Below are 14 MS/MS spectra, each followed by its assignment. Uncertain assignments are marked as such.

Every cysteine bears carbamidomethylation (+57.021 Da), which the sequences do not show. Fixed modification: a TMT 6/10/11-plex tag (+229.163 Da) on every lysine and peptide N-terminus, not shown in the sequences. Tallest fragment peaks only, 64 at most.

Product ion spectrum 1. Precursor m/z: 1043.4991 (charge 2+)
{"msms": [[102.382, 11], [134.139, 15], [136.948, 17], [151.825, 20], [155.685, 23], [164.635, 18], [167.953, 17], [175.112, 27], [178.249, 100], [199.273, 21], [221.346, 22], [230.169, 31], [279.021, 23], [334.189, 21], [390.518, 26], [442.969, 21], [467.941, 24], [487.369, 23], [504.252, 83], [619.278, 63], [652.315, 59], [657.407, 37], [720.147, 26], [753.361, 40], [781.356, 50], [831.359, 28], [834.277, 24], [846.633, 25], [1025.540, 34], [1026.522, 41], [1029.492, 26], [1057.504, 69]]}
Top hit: GYSDEIYVVPDDSQNR, 0.90
Monoisotopic mass: 2084.9854 Da
Matched intensity: 42%
Bonds covered: 6 of 15
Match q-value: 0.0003
Source protein: Rho GTPase-activating protein 5 (ARHGAP5, Q13017)
Position in protein: 1103-1118
Peaks accounted for: 504.252 is y4; 1057.504 is b7; 619.278 is y5; 652.315 is b4; 781.356 is b5; 753.361 is a5; 230.169 is whole tag; 831.359 is y7; 1029.492 is y9

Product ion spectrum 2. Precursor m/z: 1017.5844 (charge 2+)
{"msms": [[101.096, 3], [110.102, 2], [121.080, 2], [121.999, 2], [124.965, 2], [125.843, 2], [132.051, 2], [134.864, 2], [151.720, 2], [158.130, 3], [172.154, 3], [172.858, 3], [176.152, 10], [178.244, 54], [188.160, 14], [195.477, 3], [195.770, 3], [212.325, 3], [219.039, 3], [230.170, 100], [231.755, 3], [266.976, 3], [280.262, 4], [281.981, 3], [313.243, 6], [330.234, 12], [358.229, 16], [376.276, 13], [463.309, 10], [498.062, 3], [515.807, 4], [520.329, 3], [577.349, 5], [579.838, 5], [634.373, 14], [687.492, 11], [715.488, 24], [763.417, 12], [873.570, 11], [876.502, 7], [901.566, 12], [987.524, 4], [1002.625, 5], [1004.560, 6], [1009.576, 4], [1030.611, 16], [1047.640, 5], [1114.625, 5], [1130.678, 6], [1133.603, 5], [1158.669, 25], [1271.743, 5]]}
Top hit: QKWEQIEGNSK, 0.99
Monoisotopic mass: 2033.1514 Da
Matched intensity: 66%
Bonds covered: 10 of 10
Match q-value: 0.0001
Source protein: Polypeptide N-acetylgalactosaminyltransferase 2 (GALNT2, Q10471)
Position in protein: 520-530
Peaks accounted for: 230.170 is whole tag; 1158.669 is b5; 715.488 is b2; 1030.611 is b4; 358.229 is b1; 634.373 is y4; 376.276 is y1; 330.234 is a1; 901.566 is b3; 763.417 is y5; 687.492 is a2; 873.570 is a3; 463.309 is y2; 876.502 is y6; 1004.560 is y7; 1130.678 is a5; 1133.603 is y8; 579.838 is b5 2+; 577.349 is y3; 1271.743 is b6; 987.524 is y7-NH3

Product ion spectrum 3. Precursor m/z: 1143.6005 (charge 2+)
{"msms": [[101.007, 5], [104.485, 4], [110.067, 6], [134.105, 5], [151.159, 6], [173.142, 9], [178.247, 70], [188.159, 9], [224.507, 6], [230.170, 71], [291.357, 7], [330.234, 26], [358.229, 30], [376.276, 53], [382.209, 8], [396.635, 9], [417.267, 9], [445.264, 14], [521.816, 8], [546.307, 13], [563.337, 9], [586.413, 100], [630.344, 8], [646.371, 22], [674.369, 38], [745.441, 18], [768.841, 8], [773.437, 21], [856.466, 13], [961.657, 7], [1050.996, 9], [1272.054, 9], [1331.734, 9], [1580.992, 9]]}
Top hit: QSTQVM(+15.99)AASMSAFDPLK, 0.45; or QSTQVMAASM(+15.99)SAFDPLK, 0.40
Source protein: Protein TFG (TFG, Q92734)
Position in protein: 156-172
Peaks accounted for (best match): 586.413 is y3; 230.170 is whole tag; 376.276 is y1; 674.369 is b4; 358.229 is b1; 330.234 is a1; 646.371 is a4; 773.437 is b5; 745.441 is a5; 445.264 is b2; 546.307 is b3; 417.267 is a2

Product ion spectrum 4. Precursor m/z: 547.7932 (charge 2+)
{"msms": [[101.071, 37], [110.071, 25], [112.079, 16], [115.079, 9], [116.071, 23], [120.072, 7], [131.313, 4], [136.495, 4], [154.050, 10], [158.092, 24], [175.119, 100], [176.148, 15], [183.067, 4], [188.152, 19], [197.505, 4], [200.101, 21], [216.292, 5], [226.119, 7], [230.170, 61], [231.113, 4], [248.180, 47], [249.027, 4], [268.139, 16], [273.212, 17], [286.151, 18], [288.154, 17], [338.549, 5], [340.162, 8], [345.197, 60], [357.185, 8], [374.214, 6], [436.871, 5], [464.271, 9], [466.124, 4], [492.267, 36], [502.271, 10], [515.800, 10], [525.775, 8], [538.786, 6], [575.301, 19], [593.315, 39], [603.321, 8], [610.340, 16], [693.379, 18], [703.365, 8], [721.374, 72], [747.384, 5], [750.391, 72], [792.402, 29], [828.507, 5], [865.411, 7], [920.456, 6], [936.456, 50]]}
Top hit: DFTQAQR, 0.99
Monoisotopic mass: 1093.5719 Da
Matched intensity: 64%
Bonds covered: 6 of 6
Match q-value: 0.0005
Source protein: Reelin (RELN, P78509)
Position in protein: 3381-3387
Peaks accounted for: 175.119 is y1; 721.374 is b4; 750.391 is y6; 230.170 is whole tag; 345.197 is b1; 593.315 is b3; 101.071 is imm(Q); 492.267 is b2; 792.402 is b5; 158.092 is y1-NH3; 200.101 is internal QA; 575.301 is b3-H2O; 693.379 is a4; 286.151 is y2-NH3; 502.271 is y4; 464.271 is a2; 357.185 is y3-NH3; 703.365 is b4-H2O; 603.321 is y5; 920.456 is b6; 538.786 is parent-H2O 2+; 374.214 is y3

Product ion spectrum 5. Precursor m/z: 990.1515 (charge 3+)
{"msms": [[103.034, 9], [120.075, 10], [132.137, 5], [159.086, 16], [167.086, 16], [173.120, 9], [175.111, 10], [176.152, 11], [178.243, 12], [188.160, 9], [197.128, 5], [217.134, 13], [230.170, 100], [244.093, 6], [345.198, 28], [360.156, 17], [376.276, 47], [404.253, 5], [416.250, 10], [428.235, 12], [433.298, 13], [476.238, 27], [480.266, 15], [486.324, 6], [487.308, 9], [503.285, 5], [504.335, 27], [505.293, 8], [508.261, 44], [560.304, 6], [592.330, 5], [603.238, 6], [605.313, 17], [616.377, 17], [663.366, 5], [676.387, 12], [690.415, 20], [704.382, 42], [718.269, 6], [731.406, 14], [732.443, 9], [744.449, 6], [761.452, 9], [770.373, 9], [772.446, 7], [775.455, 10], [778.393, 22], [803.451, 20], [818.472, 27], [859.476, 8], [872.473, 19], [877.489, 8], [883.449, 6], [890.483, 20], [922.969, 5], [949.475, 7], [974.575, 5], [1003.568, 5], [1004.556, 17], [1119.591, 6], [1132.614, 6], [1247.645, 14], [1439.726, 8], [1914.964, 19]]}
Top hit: DYPVVSIEDPFDQDDWGAWQK, 0.99
Monoisotopic mass: 2967.4332 Da
Matched intensity: 60%
Bonds covered: 15 of 20
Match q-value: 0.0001
Source protein: Alpha-enolase (ENO1, P06733)
Position in protein: 286-306
Peaks accounted for: 230.170 is whole tag; 376.276 is y1; 508.261 is b2; 704.382 is b4; 345.198 is b1; 818.472 is y5; 504.335 is y2; 803.451 is b5; 890.483 is b6; 690.415 is y3; 872.473 is b6-H2O; 1004.556 is y6; 360.156 is internal DPF; 605.313 is b3; 480.266 is a2; 1247.645 is b9; 676.387 is a4; 775.455 is a5; 761.452 is y4; 487.308 is y2-NH3; 1132.614 is b8; 486.324 is y2-H2O; 603.238 is internal PFDQD; 718.269 is internal PFDQDD; 244.093 is internal DQ; 1003.568 is b7; 197.128 is internal PV

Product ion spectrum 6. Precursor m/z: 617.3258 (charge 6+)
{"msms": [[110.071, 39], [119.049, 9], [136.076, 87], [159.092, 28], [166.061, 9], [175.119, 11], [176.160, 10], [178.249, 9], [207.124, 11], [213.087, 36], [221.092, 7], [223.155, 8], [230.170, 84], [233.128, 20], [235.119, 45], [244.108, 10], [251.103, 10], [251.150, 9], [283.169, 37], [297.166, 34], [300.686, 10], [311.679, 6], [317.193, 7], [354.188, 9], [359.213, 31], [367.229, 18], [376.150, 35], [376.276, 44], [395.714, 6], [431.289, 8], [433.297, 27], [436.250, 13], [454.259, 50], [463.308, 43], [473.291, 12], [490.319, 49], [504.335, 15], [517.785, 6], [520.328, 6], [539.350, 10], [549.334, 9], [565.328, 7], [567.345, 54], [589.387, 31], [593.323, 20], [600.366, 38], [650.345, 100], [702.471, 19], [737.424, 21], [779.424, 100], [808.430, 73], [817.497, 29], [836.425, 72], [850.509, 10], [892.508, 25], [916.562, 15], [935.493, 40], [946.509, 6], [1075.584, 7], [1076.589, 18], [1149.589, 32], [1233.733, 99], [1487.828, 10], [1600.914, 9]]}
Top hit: HSLPDLPYDYGALEPHINAQIM(+15.99)QLHHSK, 0.90
Monoisotopic mass: 3697.9081 Da
Matched intensity: 45%
Bonds covered: 11 of 27
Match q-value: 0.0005
Source protein: Superoxide dismutase [Mn], mitochondrial (SOD2, P04179)
Position in protein: 26-53
Peaks accounted for: 779.424 is b5; 136.076 is imm(Y); 230.170 is whole tag; 836.425 is b13 2+; 567.345 is b3; 454.259 is b2; 376.276 is y1; 463.308 is y2; 110.071 is imm(H); 600.366 is y3; 376.150 is internal PYD; 892.508 is b6; 737.424 is y4; 367.229 is b1; 436.250 is b2-H2O; 850.509 is y5; 1487.828 is y11-CH4SO; 300.686 is y3 2+; 539.350 is a3; 549.334 is b3-H2O; 1600.914 is y12-CH4SO; 223.155 is y2-H2O 2+

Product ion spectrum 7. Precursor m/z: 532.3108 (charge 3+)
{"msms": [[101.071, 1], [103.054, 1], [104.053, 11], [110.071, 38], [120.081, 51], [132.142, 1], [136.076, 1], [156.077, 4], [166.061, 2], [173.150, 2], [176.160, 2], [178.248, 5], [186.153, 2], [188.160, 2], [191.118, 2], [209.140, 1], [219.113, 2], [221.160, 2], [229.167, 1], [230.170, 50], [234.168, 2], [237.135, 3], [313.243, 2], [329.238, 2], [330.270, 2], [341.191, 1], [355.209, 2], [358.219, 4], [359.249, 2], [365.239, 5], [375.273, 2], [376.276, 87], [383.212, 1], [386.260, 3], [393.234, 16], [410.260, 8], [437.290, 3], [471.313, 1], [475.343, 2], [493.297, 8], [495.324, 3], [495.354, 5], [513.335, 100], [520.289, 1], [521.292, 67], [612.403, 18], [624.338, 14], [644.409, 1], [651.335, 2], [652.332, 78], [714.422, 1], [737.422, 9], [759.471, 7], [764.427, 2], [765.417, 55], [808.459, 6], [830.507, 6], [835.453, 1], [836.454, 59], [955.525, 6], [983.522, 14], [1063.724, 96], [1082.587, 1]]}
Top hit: YQMLAFVHK, 0.99
Monoisotopic mass: 1593.9107 Da
Matched intensity: 81%
Bonds covered: 8 of 8
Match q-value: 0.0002
Source protein: ARF GTPase-activating protein GIT1 (GIT1, Q9Y2X7)
Position in protein: 111-119
Peaks accounted for: 513.335 is y2; 376.276 is y1; 652.332 is b3; 521.292 is b2; 836.454 is b5; 765.417 is b4; 120.081 is imm(F); 230.170 is whole tag; 110.071 is imm(H); 612.403 is y3; 393.234 is b1; 624.338 is a3; 983.522 is b6; 104.053 is imm(M); 737.422 is a4; 493.297 is a2; 759.471 is y4; 955.525 is a6; 808.459 is a5; 830.507 is y5; 365.239 is a1; 495.324 is y2-H2O; 237.135 is internal VH; 191.118 is internal AF-CO; 359.249 is y1-NH3; 219.113 is internal AF; 136.076 is imm(Y); 209.140 is internal VH-CO; 1082.587 is b7; 101.071 is imm(Q)

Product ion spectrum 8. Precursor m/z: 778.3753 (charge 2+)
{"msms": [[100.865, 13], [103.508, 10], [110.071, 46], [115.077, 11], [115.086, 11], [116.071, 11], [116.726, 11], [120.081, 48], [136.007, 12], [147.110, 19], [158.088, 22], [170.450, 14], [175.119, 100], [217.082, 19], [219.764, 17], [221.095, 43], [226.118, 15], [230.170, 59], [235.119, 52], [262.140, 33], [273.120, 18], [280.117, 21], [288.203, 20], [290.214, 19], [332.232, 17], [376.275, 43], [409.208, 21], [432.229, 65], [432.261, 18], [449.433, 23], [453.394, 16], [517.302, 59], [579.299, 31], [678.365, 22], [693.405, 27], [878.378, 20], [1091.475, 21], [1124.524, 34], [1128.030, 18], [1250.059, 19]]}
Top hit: SDFVSESEEAAR, 0.90
Monoisotopic mass: 1554.7365 Da
Matched intensity: 34%
Bonds covered: 4 of 11
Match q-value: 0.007
Source protein: Telomerase protein component 1 (TEP1, Q99973)
Position in protein: 1044-1055
Peaks accounted for: 175.119 is y1; 432.229 is b2; 230.170 is whole tag; 120.081 is imm(F); 1124.524 is y10; 579.299 is b3; 678.365 is b4; 878.378 is y8

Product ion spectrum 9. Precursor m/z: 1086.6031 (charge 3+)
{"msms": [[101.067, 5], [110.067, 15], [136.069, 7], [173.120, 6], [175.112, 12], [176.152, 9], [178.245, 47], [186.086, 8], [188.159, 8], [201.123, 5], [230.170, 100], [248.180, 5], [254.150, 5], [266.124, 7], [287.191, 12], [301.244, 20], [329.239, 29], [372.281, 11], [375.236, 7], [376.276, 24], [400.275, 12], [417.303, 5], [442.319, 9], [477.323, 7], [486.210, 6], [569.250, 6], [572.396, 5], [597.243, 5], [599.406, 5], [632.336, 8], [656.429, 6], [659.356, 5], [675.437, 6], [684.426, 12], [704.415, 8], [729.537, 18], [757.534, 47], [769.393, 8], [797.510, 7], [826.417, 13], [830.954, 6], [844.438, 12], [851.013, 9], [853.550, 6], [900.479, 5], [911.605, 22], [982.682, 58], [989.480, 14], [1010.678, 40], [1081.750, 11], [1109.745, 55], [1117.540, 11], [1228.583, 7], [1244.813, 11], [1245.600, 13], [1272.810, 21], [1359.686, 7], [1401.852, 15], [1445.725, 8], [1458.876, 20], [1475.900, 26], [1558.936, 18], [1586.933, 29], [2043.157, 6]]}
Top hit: GLKPGVVYEGQLISIQQYGHQEVTR, 0.99
Monoisotopic mass: 3256.7974 Da
Matched intensity: 64%
Bonds covered: 18 of 24
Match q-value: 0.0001
Source protein: Fibronectin (FN1, P02751)
Position in protein: 670-694
Peaks accounted for: 230.170 is whole tag; 982.682 is a6; 1109.745 is b7; 757.534 is b3; 1010.678 is b6; 1586.933 is b11; 911.605 is b5; 1272.810 is b8; 1458.876 is b10; 1558.936 is a11; 729.537 is a3; 1401.852 is b9; 989.480 is y8; 826.417 is y7; 1245.600 is y10; 400.275 is b2; 287.191 is b1; 372.281 is a2; 1081.750 is a7; 1117.540 is y9; 1244.813 is a8; 186.086 is internal GQ; 1445.725 is y12; 769.393 is y6; 632.336 is y5; 375.236 is y3; 266.124 is internal HQ; 486.210 is internal QYGH; 254.150 is internal PGV; 900.479 is y15 2+; 201.123 is internal IS

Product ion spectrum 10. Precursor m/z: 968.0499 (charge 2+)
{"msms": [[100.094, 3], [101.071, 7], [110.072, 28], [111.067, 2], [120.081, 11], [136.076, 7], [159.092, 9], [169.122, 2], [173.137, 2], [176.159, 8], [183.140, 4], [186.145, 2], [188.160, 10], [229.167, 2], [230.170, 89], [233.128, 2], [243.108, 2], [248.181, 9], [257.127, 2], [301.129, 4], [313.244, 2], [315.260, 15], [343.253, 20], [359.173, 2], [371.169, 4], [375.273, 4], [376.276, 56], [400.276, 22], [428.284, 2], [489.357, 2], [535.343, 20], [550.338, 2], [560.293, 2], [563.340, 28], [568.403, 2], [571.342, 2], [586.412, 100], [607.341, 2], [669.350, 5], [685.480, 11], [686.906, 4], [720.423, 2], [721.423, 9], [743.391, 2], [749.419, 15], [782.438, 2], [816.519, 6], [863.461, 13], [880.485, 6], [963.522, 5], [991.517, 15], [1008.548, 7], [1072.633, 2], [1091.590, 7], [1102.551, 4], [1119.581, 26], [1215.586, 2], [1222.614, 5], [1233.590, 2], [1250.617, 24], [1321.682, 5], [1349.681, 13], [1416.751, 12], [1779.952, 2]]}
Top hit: LGYWNQQMVPIK, 0.99
Monoisotopic mass: 1934.0854 Da
Matched intensity: 78%
Bonds covered: 11 of 11
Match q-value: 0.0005
Source protein: Transcription elongation factor SPT5 (SUPT5H, O00267)
Position in protein: 247-258
Peaks accounted for: 586.412 is y3; 230.170 is whole tag; 376.276 is y1; 563.340 is b3; 1119.581 is b7; 1250.617 is b8; 400.276 is b2; 343.253 is b1; 535.343 is a3; 315.260 is a1; 749.419 is b4; 991.517 is b6; 863.461 is b5; 1349.681 is b9; 685.480 is y4; 721.423 is a4; 159.092 is imm(W); 1091.590 is a7; 101.071 is imm(Q); 136.076 is imm(Y); 816.519 is y5; 1321.682 is a9; 963.522 is a6; 371.169 is internal NQQ; 301.129 is internal WN; 1102.551 is b7-NH3; 243.108 is internal NQ; 1233.590 is b8-NH3; 489.357 is y2; 359.173 is internal QMV; 568.403 is y3-H2O; 1072.633 is y7

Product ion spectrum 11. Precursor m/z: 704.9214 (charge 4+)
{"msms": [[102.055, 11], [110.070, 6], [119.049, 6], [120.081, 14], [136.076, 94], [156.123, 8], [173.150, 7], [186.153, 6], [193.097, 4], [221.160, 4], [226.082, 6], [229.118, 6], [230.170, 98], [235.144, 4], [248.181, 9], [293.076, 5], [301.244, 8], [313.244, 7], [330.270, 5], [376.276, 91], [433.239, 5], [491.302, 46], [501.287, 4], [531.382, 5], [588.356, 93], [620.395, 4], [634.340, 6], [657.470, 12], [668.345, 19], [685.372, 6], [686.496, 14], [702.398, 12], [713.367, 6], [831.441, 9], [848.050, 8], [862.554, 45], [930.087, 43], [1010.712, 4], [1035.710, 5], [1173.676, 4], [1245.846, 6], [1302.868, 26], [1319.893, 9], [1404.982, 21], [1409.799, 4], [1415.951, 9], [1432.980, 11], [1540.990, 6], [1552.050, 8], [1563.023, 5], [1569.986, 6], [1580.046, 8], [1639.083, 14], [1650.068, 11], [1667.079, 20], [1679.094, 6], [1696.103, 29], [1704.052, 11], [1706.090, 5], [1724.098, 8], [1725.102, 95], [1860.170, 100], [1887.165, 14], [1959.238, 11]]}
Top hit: VKPIRPIGIFSGYVENPDK, 0.99
Monoisotopic mass: 2815.6569 Da
Matched intensity: 62%
Bonds covered: 12 of 18
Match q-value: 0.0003
Source protein: Acyl-coenzyme A synthetase ACSM2B, mitochondrial (ACSM2B, Q68CK6)
Position in protein: 414-432
Peaks accounted for: 230.170 is whole tag; 136.076 is imm(Y); 588.356 is y3; 376.276 is y1; 491.302 is y2; 862.554 is b12 2+; 1696.103 is a12; 1302.868 is b8-NH3; 1404.982 is a9; 1667.079 is b11; 686.496 is b2; 1639.083 is a11; 120.081 is imm(F); 1887.165 is b13; 702.398 is y4; 102.055 is imm(E); 1432.980 is b9; 831.441 is y5; 1415.951 is b9-NH3; 1319.893 is b8; 1724.098 is b12; 301.244 is a1; 1552.050 is a10; 1580.046 is b10; 1245.846 is b7-NH3; 685.372 is y4-NH3; 229.118 is internal VE; 1563.023 is b10-NH3; 1035.710 is b5-NH3; 1706.090 is b12-H2O

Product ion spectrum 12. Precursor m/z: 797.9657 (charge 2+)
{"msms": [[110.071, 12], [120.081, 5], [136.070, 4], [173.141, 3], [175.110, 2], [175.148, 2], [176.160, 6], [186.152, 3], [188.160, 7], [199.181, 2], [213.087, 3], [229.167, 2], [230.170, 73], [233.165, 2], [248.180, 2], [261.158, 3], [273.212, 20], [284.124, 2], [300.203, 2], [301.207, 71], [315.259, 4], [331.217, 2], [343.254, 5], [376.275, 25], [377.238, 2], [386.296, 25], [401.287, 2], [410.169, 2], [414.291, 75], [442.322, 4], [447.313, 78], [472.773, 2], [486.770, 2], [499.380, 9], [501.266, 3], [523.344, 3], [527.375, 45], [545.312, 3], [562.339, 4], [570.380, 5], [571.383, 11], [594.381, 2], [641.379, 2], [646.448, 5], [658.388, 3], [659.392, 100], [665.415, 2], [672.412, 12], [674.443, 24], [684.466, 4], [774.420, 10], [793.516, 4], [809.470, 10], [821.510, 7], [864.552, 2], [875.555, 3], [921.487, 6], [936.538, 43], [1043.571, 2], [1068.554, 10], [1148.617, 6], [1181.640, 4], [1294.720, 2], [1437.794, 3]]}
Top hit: AIIFFDPDAK, 0.99
Monoisotopic mass: 1593.9172 Da
Matched intensity: 83%
Bonds covered: 9 of 9
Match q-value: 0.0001
Source protein: Hepatocyte nuclear factor 4-alpha (HNF4A, P41235)
Position in protein: 291-300
Peaks accounted for: 659.392 is y4; 447.313 is y2; 414.291 is b2; 230.170 is whole tag; 301.207 is b1; 527.375 is b3; 936.538 is b6; 376.275 is y1; 386.296 is a2; 674.443 is b4; 273.212 is a1; 1068.554 is y7; 774.420 is y5; 499.380 is a3; 821.510 is b5; 1148.617 is b8; 921.487 is y6; 120.081 is imm(F); 646.448 is a4; 562.339 is y3; 1181.640 is y8; 793.516 is a5; 213.087 is internal DP; 545.312 is y3-NH3; 261.158 is internal IF; 233.165 is internal IF-CO; 410.169 is internal FFD; 1294.720 is y9; 284.124 is internal PDA; 641.379 is y4-H2O

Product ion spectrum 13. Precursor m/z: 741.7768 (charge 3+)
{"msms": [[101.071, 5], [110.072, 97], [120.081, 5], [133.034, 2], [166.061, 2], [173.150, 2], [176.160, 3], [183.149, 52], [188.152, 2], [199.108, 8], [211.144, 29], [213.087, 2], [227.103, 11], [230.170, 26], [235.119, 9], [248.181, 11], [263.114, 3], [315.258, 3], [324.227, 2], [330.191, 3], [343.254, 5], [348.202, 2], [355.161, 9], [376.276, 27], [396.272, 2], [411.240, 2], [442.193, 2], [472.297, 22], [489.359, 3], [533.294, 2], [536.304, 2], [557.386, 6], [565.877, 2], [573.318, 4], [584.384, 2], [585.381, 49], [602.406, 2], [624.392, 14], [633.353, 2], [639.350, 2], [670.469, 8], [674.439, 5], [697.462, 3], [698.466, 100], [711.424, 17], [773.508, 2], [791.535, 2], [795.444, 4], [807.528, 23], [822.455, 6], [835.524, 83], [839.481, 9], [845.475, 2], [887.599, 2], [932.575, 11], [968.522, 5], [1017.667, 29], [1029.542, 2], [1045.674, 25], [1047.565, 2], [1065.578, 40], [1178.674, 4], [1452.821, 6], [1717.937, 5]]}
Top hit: LELLHPIIPEQSTFK, 0.99
Monoisotopic mass: 2222.3080 Da
Matched intensity: 83%
Bonds covered: 12 of 14
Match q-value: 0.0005
Source protein: Protein SGT1 homolog (SUGT1, Q9Y2Z0)
Position in protein: 222-236
Peaks accounted for: 698.466 is b4; 110.072 is imm(H); 835.524 is b5; 183.149 is internal PI-CO; 585.381 is b3; 1065.578 is y7; 211.144 is internal PI; 376.276 is y1; 230.170 is whole tag; 807.528 is a5; 472.297 is b2; 711.424 is y4; 624.392 is y3; 227.103 is internal PE; 932.575 is b6; 355.161 is internal PEQ; 235.119 is internal HP; 839.481 is y5; 199.108 is internal PE-CO; 670.469 is a4; 557.386 is a3; 822.455 is y5-NH3; 120.081 is imm(F); 343.254 is b1; 101.071 is imm(Q); 968.522 is y6; 315.258 is a1; 533.294 is y7 2+; 411.240 is y5-H2O 2+; 1047.565 is y7-H2O; 442.193 is internal PEQS; 324.227 is internal PII; 348.202 is internal LHP

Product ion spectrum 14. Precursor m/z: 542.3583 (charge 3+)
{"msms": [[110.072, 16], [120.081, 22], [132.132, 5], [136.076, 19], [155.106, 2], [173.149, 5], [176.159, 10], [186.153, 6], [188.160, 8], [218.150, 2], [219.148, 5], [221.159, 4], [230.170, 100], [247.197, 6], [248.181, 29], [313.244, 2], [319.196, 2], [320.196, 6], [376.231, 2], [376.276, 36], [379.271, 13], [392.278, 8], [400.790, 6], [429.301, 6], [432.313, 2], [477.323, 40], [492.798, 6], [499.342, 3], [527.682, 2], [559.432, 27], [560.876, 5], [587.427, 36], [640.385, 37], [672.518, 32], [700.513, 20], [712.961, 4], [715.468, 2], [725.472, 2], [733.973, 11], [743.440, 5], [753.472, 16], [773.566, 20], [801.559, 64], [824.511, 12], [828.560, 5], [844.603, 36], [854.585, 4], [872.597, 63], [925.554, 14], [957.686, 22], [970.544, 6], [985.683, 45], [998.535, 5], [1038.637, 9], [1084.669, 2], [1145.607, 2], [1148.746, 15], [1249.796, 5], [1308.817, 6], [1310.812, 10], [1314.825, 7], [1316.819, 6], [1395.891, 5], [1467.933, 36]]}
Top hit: KLTALYTK, 0.99
Monoisotopic mass: 1624.0532 Da
Matched intensity: 70%
Bonds covered: 7 of 7
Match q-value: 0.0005
Source protein: DNA mismatch repair protein Msh3 (MSH3, P20585)
Position in protein: 329-336
Peaks accounted for: 230.170 is whole tag; 801.559 is b3; 872.597 is b4; 985.683 is b5; 477.323 is y2; 640.385 is y3; 376.276 is y1; 587.427 is b1; 844.603 is a4; 672.518 is a2; 559.432 is a1; 957.686 is a5; 773.566 is a3; 700.513 is b2; 136.076 is imm(Y); 753.472 is y4; 1148.746 is b6; 925.554 is y6; 824.511 is y5; 1038.637 is y7; 392.278 is b3-H2O 2+; 1249.796 is b7; 854.585 is b4-H2O

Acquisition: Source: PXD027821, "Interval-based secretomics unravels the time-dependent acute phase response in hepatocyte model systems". Biological source: Homo sapiens. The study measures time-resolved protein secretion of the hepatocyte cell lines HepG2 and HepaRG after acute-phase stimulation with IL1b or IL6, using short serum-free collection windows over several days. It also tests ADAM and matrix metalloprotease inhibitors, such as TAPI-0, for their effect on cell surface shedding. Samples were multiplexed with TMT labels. Digestion enzyme: trypsin. Instrument used: Q Exactive.